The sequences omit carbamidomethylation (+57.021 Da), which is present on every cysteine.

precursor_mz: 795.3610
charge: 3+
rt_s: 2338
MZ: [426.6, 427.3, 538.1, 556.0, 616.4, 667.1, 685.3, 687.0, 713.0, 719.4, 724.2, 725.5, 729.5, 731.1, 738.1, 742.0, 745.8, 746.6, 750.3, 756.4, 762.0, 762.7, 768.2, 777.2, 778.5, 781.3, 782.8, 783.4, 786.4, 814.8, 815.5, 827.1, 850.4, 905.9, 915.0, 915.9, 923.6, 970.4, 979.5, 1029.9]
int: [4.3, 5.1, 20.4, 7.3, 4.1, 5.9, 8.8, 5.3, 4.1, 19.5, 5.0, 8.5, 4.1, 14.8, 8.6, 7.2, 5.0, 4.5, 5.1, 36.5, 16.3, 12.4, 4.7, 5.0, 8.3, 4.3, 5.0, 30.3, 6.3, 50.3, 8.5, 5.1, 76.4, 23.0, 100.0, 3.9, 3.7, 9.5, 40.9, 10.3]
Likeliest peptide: (pyro)-QVDTEEAGM(ox)VTAATASNVKAS(ph)PK
Probability: 70%
Other contenders: (pyro)-QVDTEEAGM(ox)VTAATAS(ph)NVKASPK, 10%; (pyro)-QVDTEEAGM(ox)VTAAT(ph)ASNVKASPK, 5%
Positional isomers that this scan does not fully resolve.
Species: Mus musculus | Observed mass: 2383.061 Da
Annotation for the leading candidate:
  427.3 b(4)
  616.4 b(12)^2
  685.3 b(6)
  713.0 y(14)^2
  725.5 y(7)-98 or y(21)^3
  738.1 b(15)^2
  756.4 b(7)
  762.7 precursor-98^3
  786.4 y(15)^2
  814.8 y(16)^2
  850.4 y(17)^2
  905.9 y(18)-18^2
  915.0 y(18)^2
  979.5 y(19)^2
  1029.9 y(20)^2

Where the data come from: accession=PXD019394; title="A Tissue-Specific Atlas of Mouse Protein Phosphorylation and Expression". Taxonomy: Mus musculus. Recorded for this sample: run type: fraction series; material: testis; extract: phosphopeptides, SCX-IMAC enrichment; fraction: 3. Proteins were digested with trypsin. Which instrument and fragmentation? LTQ Orbitrap and CID. Fragment m/z values are accurate only to about 0.5.